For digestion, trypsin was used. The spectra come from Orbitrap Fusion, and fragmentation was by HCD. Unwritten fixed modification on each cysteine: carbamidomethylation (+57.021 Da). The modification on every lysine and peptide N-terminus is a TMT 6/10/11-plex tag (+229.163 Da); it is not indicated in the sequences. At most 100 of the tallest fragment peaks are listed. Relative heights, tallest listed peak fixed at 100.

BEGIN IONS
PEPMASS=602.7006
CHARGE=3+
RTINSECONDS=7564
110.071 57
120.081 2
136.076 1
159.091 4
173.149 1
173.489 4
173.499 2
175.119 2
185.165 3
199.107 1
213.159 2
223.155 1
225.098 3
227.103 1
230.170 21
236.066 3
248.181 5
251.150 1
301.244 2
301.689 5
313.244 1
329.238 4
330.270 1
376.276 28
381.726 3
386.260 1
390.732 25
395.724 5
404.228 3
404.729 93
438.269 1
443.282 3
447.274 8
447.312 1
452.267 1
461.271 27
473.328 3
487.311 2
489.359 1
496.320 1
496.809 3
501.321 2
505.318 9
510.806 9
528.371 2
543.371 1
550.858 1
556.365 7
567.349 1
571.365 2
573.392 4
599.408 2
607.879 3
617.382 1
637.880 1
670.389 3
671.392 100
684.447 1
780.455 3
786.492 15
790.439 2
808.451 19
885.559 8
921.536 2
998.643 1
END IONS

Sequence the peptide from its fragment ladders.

Since the precursor at m/z 602.7006 has charge 3+, its neutral mass is 1805.080 Da.

Starting from water plus a proton (19.018), the y series reads from the C-terminus:
y1 376.276: +357.258 = K(+229.16)
y2 505.318: +129.042 = E
y? 786.492: +281.174 = an open gap
y? 885.559: +99.067 = V
y? 998.643: +113.084 = L/I
Last y ion to whole peptide (MH+): 807.44 = an open gap

Series: b; read from: N-terminus; start: a proton (1.007):
b1 329.238: +328.231 = V with the terminal +229.16
b2 386.260: +57.022 = G
b3 443.282: +57.022 = G
b4 556.365: +113.083 = L/I
b5 671.392: +115.027 = D
b6 808.451: +137.059 = H
b7 921.536: +113.085 = L/I

Result: VGGLDHLV<gap 281.174>EK, incomplete where a mass is shown. I and L are not distinguished.

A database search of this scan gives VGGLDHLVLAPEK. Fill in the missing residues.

281.174: LAP, 281.174 by calculation
Total: 1805.082 Da calculated, 1805.080 Da from the precursor.

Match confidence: confident
Annotated peaks: y1 = 376.276 | y2 = 505.318 | y3++ = 301.689 | y5 = 786.492 | y6 = 885.559 | y7 = 998.643 | b1 = 329.238 | b2 = 386.260 | b3 = 443.282 | b4 = 556.365 | b5 = 671.392 | b6 = 808.451 | b6++ = 404.729 | b7 = 921.536 | b7++ = 461.271 | b8++ = 510.806 | b9++ = 567.349 | y2-H2O = 487.311 | b6-H2O = 790.439 | b6-H2O++ = 395.724 | b7-H2O++ = 452.267 | a1 = 301.244 | a4 = 528.371 | a6 = 780.455 | int. LV-CO = 185.165 | int. PE-CO = 199.107 | int. LV = 213.159 | int. HL-CO = 223.155 | int. PE = 227.103 | int. HL = 251.150 | imm H = 110.071 | intact tag = 230.170